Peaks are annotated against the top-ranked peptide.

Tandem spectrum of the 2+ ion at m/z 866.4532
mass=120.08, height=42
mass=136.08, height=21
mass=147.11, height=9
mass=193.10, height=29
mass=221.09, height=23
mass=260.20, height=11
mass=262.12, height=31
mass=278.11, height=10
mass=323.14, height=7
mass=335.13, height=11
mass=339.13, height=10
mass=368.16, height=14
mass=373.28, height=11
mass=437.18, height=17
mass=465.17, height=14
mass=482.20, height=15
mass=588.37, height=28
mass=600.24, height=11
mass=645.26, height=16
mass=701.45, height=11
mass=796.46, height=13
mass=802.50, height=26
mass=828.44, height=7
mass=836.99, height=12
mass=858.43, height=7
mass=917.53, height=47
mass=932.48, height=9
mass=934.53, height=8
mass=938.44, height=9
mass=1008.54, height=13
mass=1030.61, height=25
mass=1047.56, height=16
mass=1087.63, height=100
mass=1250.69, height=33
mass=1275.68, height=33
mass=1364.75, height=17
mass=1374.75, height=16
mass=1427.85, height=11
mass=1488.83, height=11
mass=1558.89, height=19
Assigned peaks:
y(1) 147.11
y(2) 260.20
y(3) 373.28
y(5) 588.37
y(6) 701.45
y(7) 802.50
y(8) 917.53
y(9) 1030.61
y(10) 1087.63
y(11) 1250.69
y(12) 1364.75
b(2) 221.09
b(3) 368.16
b(4) 482.20
b(5) 645.26
b(4)-NH3 465.17
a(2) 193.10
int(FN) 262.12
int(NY) 278.11
int(NYG) 335.13
imm F 120.08
imm Y 136.08
Leading candidate: GYFNYGLDTLSQIIK
Confidence in the match: very high
Formula: C81H122N18O24 | Monoisotopic mass: 1730.8879 Da | Mass error: +2.3 ppm | Intensity explained: 70% | Protein's organism: Staphylococcus aureus

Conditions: The sample under study is from Staphylococcus aureus. Sample details: extract: insoluble protein fraction, trypsin digest. Digestion protease: trypsin. Spectra were acquired on Q Exactive.